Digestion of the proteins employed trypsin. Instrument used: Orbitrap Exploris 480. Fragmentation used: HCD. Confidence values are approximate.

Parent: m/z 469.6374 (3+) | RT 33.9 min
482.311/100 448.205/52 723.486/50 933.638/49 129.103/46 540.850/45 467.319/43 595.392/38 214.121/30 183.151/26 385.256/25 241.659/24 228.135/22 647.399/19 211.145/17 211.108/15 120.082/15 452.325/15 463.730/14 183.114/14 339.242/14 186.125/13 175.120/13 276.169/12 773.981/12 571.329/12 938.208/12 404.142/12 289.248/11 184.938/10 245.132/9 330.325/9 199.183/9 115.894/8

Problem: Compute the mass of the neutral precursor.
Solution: It comes to 1405.890 Da, via (m/z − 1.00728) × 3.

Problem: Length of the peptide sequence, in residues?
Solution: Number of residues: 12.

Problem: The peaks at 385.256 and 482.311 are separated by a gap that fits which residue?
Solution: Spacing 97.055 -> proline (P), residue mass 97.053.

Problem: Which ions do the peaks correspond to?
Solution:
482.311	y4
723.486	y6
933.638	y8
540.850	y9(2+)
467.319	y8(2+)
595.392	y5
214.121	int. NV
183.151	int. PI-28
385.256	y3
241.659	y4(2+)
228.135	b2
647.399	y11(2+)
211.145	int. PI
211.108	b2-17
120.082	immonium F
452.325	int. PIKL
339.242	int. PIK
186.125	int. NV-28
175.120	y1
571.329	b5
245.132	int. FP

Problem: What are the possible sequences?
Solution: LNVFPIKLPPLR (prob. 0.99)

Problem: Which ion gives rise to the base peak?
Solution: m/z 482.311 is due to y4, that is, the last 4 residues (PPLR), charge 1+.